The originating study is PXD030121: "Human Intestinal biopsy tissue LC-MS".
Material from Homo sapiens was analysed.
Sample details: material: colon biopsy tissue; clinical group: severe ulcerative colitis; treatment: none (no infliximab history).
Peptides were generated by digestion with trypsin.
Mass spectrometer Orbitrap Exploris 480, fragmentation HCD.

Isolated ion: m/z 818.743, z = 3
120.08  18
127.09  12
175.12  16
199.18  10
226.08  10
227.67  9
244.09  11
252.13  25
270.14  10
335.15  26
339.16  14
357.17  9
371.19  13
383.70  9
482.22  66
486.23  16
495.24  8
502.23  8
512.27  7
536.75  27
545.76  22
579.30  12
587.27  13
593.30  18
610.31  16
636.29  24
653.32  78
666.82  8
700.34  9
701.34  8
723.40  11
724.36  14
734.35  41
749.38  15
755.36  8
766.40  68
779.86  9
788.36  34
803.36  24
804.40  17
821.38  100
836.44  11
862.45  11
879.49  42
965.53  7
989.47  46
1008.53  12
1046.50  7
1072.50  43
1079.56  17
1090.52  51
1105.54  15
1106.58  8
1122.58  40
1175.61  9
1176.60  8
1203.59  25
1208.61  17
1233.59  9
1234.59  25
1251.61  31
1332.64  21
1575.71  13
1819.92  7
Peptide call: DRDVTFSPATIENELIK[Carbamyl]FC[Carbamidomethyl]R
Conf.: 0.90
Close rivals: none in contention
Elemental formula: C106H168N30O35S
Calculated mass: 2453.2009 Da
Protein match: Mesencephalic astrocyte-derived neurotrophic factor (MANF, P55145)
Protein's organism: Homo sapiens
Ions assigned: 821.38 is b7+; 653.32 is y4+; 766.40 is y5+; 482.22 is y3+; 1090.52 is b10+; 989.47 is b9+; 1072.50 is b10-H2O+; 879.49 is y6+; 734.35 is b6+; 1122.58 is y8+; 788.36 is b14++; 1251.61 is y9+; 536.75 is b10-H2O++; 335.15 is y2+; 252.13 is PAT-H2O internal; 1203.59 is b11+; 1234.59 is y9-NH3+; 803.36 is b7-H2O+; 636.29 is y4-NH3+; 545.76 is b10++; 1332.64 is b12+; 120.08 is imm F; 593.30 is b11-H2O++; 175.12 is y1+; 486.23 is b4+; 749.38 is y5-NH3+; 1105.54 is y8-NH3+; 339.16 is IEN-H2O internal; 724.36 is y11-H2O++; 587.27 is b5+; 1575.71 is b14+; 1008.53 is y7+; 862.45 is y6-NH3+; 244.09 is EN internal; 226.08 is EN-H2O internal; 270.14 is PAT internal; 1233.59 is y9-H2O+; 357.17 is IEN internal; 383.70 is y5++; 779.86 is b14-NH3++; 666.82 is b12++; 495.24 is b9++; 512.27 is PATIE internal